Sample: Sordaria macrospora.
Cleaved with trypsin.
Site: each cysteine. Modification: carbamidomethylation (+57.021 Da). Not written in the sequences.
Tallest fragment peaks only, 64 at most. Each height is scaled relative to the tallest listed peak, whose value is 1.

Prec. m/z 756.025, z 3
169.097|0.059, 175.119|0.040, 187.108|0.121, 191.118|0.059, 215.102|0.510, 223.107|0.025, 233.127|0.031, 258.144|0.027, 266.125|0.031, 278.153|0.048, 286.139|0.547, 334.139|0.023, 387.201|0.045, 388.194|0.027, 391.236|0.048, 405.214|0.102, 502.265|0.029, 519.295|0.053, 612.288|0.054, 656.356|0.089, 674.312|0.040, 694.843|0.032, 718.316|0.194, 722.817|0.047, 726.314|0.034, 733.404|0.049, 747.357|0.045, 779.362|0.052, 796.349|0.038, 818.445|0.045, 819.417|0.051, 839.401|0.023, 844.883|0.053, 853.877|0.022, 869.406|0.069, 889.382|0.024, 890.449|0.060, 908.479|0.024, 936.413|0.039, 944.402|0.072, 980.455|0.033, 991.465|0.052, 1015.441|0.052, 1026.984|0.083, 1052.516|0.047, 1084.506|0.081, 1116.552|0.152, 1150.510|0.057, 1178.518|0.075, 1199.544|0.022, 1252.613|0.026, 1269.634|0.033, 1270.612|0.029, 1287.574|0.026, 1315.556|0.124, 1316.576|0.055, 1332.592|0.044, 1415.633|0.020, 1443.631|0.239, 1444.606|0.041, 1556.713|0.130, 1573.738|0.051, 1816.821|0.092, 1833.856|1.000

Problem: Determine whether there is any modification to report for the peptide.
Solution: No, none.

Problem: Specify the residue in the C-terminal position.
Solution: K = lysine.

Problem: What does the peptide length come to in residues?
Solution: Length: 19 residues.

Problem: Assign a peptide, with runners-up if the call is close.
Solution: VDAFPYADRDPEAYHQIMK
Match confidence: 99%

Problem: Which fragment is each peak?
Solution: 278.153 is y_2, 391.236 is y_3, 519.295 is y_4, 656.356 is y_5, 819.417 is y_6, 890.449 is y_7, 1116.552 is y_9, 1573.738 is y_13, 1833.856 is y_15, 215.102 is b_2, 286.139 is b_3, 1150.510 is b_10, 502.265 is y_4-NH3, 1556.713 is y_13-NH3, 1816.821 is y_15-NH3, 187.108 is a_2, 258.144 is a_3, 266.125 is HQ internal, 334.139 is DAF internal, 718.316 is PYADRD internal

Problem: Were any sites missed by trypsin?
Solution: 1 missed, following R9.